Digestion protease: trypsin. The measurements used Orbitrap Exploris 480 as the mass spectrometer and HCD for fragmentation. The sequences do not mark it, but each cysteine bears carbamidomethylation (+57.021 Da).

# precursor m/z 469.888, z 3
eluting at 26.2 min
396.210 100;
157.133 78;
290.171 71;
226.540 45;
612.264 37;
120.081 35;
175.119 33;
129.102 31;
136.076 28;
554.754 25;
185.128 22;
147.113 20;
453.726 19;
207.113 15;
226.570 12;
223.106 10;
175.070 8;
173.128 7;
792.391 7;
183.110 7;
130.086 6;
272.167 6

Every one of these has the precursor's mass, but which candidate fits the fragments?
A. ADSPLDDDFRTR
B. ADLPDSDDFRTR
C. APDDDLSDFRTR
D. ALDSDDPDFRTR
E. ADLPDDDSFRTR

D, namely ALDSDDPDFRTR. Count the b and y ions that match: 2 for A, 3 for B, 2 for C, 7 for D and 3 for E.

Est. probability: 99%
Explained peaks: 175.119 y1 +R, 290.171 y4(2+) +FRT, 396.210 y6(2+) +PD, 453.726 y7(2+) +D, 554.754 y9(2+) +SD, 612.264 y10(2+) +D, 185.128 b2 +AL, 157.133 a2, 120.081 immonium F